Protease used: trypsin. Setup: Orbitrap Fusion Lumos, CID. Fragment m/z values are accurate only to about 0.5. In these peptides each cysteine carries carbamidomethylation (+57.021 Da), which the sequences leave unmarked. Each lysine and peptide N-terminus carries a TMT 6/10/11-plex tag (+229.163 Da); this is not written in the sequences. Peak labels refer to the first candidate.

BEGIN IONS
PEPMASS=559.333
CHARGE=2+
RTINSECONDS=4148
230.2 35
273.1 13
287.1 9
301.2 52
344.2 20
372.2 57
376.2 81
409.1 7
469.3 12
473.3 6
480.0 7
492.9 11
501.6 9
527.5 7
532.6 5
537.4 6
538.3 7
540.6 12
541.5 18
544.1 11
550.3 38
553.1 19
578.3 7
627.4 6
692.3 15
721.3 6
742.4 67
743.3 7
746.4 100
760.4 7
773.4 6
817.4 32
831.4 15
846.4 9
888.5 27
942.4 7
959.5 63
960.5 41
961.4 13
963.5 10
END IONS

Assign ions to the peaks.
746.4 -> y5, 376.2 -> y1, 742.4 -> b6, 372.2 -> b2, 301.2 -> b1, 550.3 -> precursor-H2O(2+), 817.4 -> y6, 344.2 -> a2, 273.1 -> a1, 469.3 -> b3, 743.3 -> b6 isotope, 578.3 -> y3, 473.3 -> y2-H2O, 627.4 -> b5

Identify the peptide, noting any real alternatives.
AAPASDK
Conf.: 0.99

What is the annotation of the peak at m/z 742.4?
At m/z 742.4 the ion is b6, which denotes the first 6 residues (AAPASD), charge 1+.

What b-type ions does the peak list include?
b1, b2, b3, b5 and b6.

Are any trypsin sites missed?
There are none.